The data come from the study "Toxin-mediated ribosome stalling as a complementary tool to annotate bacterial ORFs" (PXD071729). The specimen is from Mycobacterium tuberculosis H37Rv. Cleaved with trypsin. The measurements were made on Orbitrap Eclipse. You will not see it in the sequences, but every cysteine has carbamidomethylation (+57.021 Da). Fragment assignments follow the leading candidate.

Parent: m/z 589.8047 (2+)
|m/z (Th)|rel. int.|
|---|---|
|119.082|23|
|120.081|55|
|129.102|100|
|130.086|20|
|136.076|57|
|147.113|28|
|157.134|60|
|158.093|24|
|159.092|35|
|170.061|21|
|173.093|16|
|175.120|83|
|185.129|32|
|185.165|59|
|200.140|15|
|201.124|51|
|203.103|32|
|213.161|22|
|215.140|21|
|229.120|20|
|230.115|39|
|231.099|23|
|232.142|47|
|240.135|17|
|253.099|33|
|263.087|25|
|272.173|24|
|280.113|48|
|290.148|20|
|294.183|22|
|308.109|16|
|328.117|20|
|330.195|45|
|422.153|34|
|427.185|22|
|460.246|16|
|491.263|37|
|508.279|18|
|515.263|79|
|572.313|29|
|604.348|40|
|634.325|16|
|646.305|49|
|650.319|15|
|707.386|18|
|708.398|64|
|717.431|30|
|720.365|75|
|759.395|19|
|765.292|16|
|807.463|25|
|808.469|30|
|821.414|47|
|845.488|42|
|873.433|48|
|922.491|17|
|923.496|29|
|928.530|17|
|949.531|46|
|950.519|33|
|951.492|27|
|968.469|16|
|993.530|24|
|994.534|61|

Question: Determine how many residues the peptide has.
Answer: It contains 10 residues.

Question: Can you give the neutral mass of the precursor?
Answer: Mass (neutral) 1177.595 Da, computed as (m/z − 1.00728) × 2.

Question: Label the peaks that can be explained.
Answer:
- 175.12: y1 +R
- 232.14: y2 +G
- 491.26: y5 +ATS
- 604.35: y6 +L
- 717.43: y7 +L
- 845.49: y8 +Q
- 759.40: b6
- 158.09: y1-NH3
- 928.53: y9-CH4SO
- 159.09: imm W

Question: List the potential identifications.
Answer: WM[Oxidation]QLLATSGR
ID confidence: 99%
Likely interfering peptide: TEKTPDDVFK (2+, m/z 590.30): y1 147.11, b2 231.10, y2 294.18, b4 460.25, y4 508.28, y6 720.37, y7 821.41